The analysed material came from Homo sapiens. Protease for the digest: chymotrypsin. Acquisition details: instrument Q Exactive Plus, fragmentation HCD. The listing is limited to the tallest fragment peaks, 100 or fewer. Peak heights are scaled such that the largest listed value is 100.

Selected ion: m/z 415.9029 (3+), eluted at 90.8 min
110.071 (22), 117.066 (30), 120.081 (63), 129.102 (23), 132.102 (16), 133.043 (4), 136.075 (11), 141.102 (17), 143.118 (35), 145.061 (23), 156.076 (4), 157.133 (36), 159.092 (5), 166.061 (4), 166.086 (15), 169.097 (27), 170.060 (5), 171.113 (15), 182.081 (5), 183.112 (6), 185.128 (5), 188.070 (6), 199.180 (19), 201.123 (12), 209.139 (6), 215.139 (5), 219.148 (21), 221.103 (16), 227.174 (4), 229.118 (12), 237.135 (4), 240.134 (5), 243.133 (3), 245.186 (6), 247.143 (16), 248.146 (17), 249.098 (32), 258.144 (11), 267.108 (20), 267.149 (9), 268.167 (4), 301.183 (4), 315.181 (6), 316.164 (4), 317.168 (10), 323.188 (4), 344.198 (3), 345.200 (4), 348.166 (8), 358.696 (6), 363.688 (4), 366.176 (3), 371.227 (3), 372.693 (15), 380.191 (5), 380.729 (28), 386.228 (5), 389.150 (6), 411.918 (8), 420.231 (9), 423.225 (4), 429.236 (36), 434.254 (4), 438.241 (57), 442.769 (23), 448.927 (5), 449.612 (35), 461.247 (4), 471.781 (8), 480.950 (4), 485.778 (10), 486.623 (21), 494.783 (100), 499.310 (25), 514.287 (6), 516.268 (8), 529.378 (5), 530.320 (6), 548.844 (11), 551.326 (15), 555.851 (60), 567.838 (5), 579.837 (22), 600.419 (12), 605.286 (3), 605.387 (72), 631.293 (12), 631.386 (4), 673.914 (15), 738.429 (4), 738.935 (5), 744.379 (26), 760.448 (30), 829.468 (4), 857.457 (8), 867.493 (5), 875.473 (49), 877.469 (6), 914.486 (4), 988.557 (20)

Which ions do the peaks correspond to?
{"132.102": "y1", "245.186": "y2", "529.378": "y4", "600.419": "y5", "760.448": "y6", "380.729": "y6++", "875.473": "y7", "438.241": "y7++", "988.557": "y8", "494.783": "y8++", "551.326": "y9++", "579.837": "y10++", "145.061": "b2", "258.144": "b3", "371.227": "b4", "227.174": "y2-H2O", "857.457": "y7-H2O", "429.236": "y7-H2O++", "485.778": "y8-H2O++", "240.134": "b3-H2O", "117.066": "a2", "389.150": "internal LDC[+57.0215]", "516.268": "internal C[+57.0215]ARK", "133.043": "imm C(cam)"}

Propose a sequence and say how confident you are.
SGILDC[+57.0215]ARKIL
P(correct): 0.99

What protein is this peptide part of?
Mitochondrial glutamate carrier 1 (SLC25A22, Q9H936), residues 266 to 276.